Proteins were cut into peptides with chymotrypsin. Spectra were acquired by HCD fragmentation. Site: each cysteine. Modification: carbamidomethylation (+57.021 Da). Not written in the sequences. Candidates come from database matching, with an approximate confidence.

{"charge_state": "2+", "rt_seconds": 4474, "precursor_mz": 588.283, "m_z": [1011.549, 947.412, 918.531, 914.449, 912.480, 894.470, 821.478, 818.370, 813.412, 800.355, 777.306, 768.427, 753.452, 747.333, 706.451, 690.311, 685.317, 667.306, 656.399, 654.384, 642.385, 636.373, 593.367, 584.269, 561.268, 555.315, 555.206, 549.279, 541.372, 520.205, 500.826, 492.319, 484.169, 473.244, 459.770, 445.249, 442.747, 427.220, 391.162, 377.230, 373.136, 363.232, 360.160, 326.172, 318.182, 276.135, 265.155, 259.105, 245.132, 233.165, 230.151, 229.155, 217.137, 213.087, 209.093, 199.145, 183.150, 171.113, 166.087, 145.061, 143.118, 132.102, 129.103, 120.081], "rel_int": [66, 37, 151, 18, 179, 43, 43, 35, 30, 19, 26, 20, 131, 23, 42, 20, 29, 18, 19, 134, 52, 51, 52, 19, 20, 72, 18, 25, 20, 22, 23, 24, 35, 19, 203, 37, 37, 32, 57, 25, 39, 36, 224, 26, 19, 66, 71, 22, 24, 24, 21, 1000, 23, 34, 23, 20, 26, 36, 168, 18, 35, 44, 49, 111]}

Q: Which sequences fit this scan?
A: AVFQDEGAEPL (99%)

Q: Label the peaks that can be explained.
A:
y2	229.16
immonium F	120.08
internal FQD	391.16
y1	132.10
internal QDE	373.14
b9	947.41
b2	171.11
b8	818.37
a2	143.12
b7	747.33
internal FQDE	520.21
b6	690.31
b5	561.27
b3	318.18
b8-H2O	800.36

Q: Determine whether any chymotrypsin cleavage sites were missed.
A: Missed cleavage count: 1; located after F3.

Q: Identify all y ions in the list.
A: y1 and y2.